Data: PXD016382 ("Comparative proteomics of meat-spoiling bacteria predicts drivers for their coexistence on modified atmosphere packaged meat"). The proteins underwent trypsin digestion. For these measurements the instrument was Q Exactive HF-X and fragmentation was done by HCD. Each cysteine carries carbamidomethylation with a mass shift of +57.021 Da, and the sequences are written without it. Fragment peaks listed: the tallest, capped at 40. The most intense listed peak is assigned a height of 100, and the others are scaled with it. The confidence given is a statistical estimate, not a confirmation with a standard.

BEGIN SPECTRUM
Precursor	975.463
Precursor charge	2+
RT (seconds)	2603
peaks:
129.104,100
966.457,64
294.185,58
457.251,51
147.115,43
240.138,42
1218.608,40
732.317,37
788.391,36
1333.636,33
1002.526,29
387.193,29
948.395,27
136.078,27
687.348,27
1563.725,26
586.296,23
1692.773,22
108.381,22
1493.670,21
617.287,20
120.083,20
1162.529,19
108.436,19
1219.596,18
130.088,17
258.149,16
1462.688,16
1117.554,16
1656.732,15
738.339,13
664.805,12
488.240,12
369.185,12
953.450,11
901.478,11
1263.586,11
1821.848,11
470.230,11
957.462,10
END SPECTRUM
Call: KEETEDTDTLTTEYFK
Conf.: 99%
Alternative assignments: none
Modified residues: none
Chemical formula: C84H128N18O35
Calculated mass: 1948.8789 Da
Observed mass: 1948.911 Da
Explained peaks: 120.083 imm F | 129.104 y1-H2O | 130.088 y1-NH3 | 136.078 imm Y | 147.115 y1 | 240.138 b2-H2O | 258.149 b2 | 294.185 y2 | 369.185 b3-H2O | 387.193 b3 | 457.251 y3 | 470.230 b4-H2O | 488.240 b4 | 586.296 y4 | 617.287 b5 | 687.348 y5 | 732.317 b6 | 738.339 b13-H2O^2 | 788.391 y6 | 901.478 y7 | 948.395 b8 | 966.457 precursor-H2O^2 | 1002.526 y8 | 1117.554 y9 | 1162.529 b10 | 1218.608 y10 | 1263.586 b11 | 1333.636 y11 | 1462.688 y12 | 1493.670 b13 | 1563.725 y13 | 1656.732 b14 | 1692.773 y14